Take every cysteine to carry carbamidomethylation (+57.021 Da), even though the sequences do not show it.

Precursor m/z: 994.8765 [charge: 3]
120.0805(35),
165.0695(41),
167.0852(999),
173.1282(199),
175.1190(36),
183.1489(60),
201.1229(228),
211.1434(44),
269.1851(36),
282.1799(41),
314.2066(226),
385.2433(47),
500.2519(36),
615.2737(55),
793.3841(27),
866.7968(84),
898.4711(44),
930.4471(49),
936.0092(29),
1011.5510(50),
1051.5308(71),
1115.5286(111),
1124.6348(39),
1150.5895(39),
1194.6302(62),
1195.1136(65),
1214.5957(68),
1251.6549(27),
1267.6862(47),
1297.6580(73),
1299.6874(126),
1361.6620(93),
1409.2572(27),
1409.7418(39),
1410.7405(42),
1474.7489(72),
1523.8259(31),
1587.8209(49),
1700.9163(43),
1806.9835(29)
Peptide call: SILAPLAW[Dioxidation]DLGLLLLFVGQHSLM[Oxidation]AAER
Posterior probability: 85%
Modifications: dioxidation on W8 and oxidation on M23 | Precursor mass error: +0.9 ppm | Explained intensity: 58% | Protein: Nurim (NRM, Q8IXM6) | Taxon: Homo sapiens
Matched peaks: immonium F 120.08, a2 173.13, y1 175.12, internal PL-CO 183.15, b2 201.12, internal PL 211.14, internal LAP 282.18, b3 314.21, b4 385.24, internal PLAW[Dioxidation] 500.25, internal PLAW[Dioxidation]D 615.27, y7 793.38, y8 930.45, y17(2+) 936.01, y10-CH4SO 1051.53, y10 1115.53, y20-NH3(2+) 1150.59, y21(2+) 1194.63, y11 1214.60, y23-CH4SO(2+) 1267.69, y12-CH4SO 1297.66, y23(2+) 1299.69, y12 1361.66, y13-CH4SO 1410.74, y13 1474.75, y14-CH4SO 1523.83, y14 1587.82, y15 1700.92

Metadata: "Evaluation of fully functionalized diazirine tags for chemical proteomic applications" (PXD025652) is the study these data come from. Sample origin: Homo sapiens. The proteins had been digested by trypsin. MS2 spectra: HCD, acquired on Orbitrap Fusion Lumos.